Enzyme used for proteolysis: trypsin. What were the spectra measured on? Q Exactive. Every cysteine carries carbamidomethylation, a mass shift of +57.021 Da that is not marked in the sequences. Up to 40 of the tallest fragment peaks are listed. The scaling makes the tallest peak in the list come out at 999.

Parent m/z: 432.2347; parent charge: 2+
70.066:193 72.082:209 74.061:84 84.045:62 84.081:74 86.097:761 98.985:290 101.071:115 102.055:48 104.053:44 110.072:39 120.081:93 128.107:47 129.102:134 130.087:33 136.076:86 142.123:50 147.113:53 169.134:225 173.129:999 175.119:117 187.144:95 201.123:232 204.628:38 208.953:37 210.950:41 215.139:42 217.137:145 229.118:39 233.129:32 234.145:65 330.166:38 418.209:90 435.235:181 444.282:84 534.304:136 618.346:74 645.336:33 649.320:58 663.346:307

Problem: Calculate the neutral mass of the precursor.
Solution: 862.455 Da, where the mass equals 2 times (m/z − 1.00728).

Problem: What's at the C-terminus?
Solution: Residue: arginine (R).

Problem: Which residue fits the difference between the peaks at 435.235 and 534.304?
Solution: Between the peaks lies a gap of 99.069, matching valine (V), for which the residue mass is 99.068.

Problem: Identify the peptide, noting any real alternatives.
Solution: TVEVPYR
Posterior probability: 95%

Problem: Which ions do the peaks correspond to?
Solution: [(173.13, "a2"), (663.35, "y5"), (201.12, "b2"), (72.08, "immonium V"), (70.07, "immonium P"), (435.24, "y3"), (534.30, "y4"), (175.12, "y1"), (418.21, "y3-NH3"), (136.08, "immonium Y"), (74.06, "a1"), (84.05, "immonium E-H2O"), (102.06, "immonium E"), (229.12, "internal VE"), (330.17, "b3"), (645.34, "y5-H2O")]

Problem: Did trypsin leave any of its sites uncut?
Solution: Count: 0.